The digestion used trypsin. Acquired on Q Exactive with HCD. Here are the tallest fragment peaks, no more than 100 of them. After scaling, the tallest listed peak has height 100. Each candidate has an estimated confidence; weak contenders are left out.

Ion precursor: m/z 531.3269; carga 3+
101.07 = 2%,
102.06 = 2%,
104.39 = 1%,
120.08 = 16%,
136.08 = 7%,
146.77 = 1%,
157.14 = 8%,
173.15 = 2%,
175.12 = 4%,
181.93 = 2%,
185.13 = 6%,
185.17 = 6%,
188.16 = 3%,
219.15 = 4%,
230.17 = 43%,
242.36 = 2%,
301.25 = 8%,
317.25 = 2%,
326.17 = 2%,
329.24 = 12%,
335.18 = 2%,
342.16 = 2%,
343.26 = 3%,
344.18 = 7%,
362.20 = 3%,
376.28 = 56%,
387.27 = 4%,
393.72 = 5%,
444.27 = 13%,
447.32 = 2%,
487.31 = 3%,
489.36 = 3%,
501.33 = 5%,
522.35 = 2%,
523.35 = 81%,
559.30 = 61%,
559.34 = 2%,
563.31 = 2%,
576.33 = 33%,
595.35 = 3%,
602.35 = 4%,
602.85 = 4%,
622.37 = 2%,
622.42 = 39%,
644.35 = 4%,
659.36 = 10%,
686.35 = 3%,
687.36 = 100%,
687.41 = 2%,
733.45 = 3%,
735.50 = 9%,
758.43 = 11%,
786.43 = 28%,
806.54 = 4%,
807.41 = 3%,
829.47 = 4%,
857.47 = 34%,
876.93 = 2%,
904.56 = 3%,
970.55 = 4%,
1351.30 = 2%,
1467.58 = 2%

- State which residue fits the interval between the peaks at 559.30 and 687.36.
  The observed gap, 128.06, agrees with the residue mass of glutamine (Q), 128.06.

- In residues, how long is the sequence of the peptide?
  Its length is 10 residues.

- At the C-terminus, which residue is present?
  K, that is, lysine.

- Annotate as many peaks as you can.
  376.28 = y1, 523.35 = y2, 622.42 = y3, 735.50 = y4, 806.54 = y5, 329.24 = b1, 444.27 = b2, 559.30 = b3, 687.36 = b4, 786.43 = b5, 857.47 = b6, 970.55 = b7, 301.25 = a1, 659.36 = a4, 758.43 = a5, 829.47 = a6, 157.14 = int. AI-CO, 185.13 = int. AI, 101.07 = Imm-Q, 120.08 = Imm-F, 230.17 = tag ion

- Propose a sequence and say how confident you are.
  [+229.1629]-VDDQVAIVFK[+229.1629] - 99%

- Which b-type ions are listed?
  b1, b2, b3, b4, b5, b6 and b7.

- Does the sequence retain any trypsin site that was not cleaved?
  No missed sites.

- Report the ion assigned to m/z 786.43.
  The m/z 786.43 peak is b5, meaning the first 5 residues (VDDQV), charge 1+.